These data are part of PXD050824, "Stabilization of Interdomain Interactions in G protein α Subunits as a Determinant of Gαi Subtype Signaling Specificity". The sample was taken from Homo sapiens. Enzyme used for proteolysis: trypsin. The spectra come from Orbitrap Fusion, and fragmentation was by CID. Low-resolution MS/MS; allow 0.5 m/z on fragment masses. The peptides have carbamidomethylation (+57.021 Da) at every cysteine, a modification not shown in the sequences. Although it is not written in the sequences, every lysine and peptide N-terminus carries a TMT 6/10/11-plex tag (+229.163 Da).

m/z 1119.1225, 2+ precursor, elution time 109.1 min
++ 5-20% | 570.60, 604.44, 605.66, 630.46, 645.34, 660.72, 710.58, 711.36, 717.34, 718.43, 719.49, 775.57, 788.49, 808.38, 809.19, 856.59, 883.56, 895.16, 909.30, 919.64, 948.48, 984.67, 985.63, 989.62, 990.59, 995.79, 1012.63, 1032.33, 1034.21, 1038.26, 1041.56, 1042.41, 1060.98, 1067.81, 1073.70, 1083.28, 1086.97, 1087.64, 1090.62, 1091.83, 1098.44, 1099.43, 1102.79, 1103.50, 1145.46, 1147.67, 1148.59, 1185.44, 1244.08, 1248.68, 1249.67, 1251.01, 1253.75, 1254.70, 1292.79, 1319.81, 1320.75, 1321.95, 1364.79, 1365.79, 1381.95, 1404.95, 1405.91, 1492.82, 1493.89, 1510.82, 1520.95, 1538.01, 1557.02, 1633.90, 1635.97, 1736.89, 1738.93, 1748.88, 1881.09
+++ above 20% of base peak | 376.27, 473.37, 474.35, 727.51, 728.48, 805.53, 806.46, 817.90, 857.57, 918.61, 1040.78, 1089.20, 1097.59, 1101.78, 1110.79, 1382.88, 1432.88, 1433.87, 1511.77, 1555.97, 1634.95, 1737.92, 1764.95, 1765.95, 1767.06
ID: IIRDEQYTALSNMPK (confidence 99%)
Mods: only the fixed ones
Mass error: +0.6 ppm
Explained intensity: 33%
From protein: Leucyl-cystinyl aminopeptidase (LNPEP, Q9UIQ6)
Position in protein: 319-333
Order not shown by the fragments: I1-D4
Fragment matches:
y1: 376.27
y2: 473.37
y2 13C: 474.35
y3: 604.44
b4-NH3: 710.58
y4: 718.43
y4 13C: 719.49
b4: 727.51
b4 13C: 728.48
y5-NH3: 788.49
y5: 805.53
b5: 856.59
y6: 918.61
b6: 984.67
b6 13C: 985.63
y7: 989.62
y8: 1090.62
b7: 1147.67
b8: 1248.68
y9: 1253.75
y9 13C: 1254.70
b9: 1319.81
b9 13C: 1320.75
y10-NH3: 1364.79
b10: 1432.88
y11-H2O: 1492.82
y11: 1510.82
b12: 1633.90
b13: 1764.95